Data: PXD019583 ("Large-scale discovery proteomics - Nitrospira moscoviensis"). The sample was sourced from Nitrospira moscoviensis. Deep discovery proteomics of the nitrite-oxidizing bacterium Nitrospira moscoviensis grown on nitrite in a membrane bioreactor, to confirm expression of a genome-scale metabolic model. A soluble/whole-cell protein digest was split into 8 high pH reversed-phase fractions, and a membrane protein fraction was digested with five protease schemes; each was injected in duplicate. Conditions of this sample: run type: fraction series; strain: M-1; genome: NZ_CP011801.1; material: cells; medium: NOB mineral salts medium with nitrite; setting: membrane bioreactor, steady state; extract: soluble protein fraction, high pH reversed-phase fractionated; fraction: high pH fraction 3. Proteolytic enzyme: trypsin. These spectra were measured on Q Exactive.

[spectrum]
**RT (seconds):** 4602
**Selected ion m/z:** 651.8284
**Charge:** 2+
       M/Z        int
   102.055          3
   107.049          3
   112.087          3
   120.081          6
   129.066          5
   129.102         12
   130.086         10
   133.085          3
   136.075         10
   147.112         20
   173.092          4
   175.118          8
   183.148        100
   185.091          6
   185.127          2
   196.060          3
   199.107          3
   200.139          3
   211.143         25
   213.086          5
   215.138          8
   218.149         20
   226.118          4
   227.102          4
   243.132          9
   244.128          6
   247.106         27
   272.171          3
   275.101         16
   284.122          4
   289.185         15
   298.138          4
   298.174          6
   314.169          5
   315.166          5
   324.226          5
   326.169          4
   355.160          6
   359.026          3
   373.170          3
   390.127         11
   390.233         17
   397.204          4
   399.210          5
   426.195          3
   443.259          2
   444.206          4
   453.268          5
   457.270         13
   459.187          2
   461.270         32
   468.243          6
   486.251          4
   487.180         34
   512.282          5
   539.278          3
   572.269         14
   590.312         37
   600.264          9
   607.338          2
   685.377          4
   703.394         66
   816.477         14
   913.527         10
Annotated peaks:
| m/z | ion |
|---|---|
| 102.055 | imm. E |
| 129.102 | y_1-H2O |
| 130.086 | y_1-NH3 |
| 136.075 | imm. Y |
| 147.112 | y_1 |
| 173.092 | internal AT |
| 183.148 | internal PI-CO |
| 185.091 | internal DP-CO |
| 200.139 | y_2-H2O |
| 211.143 | internal PI |
| 213.086 | internal DP |
| 215.138 | internal LE-CO |
| 218.149 | y_2 |
| 226.118 | internal ATA-H2O |
| 243.132 | internal LE |
| 244.128 | internal ATA |
| 247.106 | a_2 |
| 275.101 | b_2 |
| 289.185 | y_3 |
| 314.169 | internal LEA |
| 315.166 | internal ATAA |
| 324.226 | internal PIL |
| 326.169 | internal DPI |
| 373.170 | internal EATA |
| 390.127 | b_3 |
| 390.233 | y_4 |
| 443.259 | y_5-H2O |
| 453.268 | internal PILE |
| 457.270 | y_9 2+ |
| 459.187 | a_4 |
| 461.270 | y_5 |
| 487.180 | b_4 |
| 572.269 | a_5 |
| 590.312 | y_6 |
| 600.264 | b_5 |
| 703.394 | y_7 |
| 816.477 | y_8 |
| 913.527 | y_9 |
Potential peptides:
  [Gln->pyro-Glu]-QYDPILEATAAK	99%
PTMs: cyclisation to pyroglutamate on the N-terminus
Calculated mass: 1301.6503 Da
Error: -6.2 ppm
Explained intensity: 85%
Cleavages seen: 10 of 11
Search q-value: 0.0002
From protein: Putative Thioredoxin (NITMOv2_4333, A0A0K2GIL5)
Order not fixed by the main ion series: Q1-Y2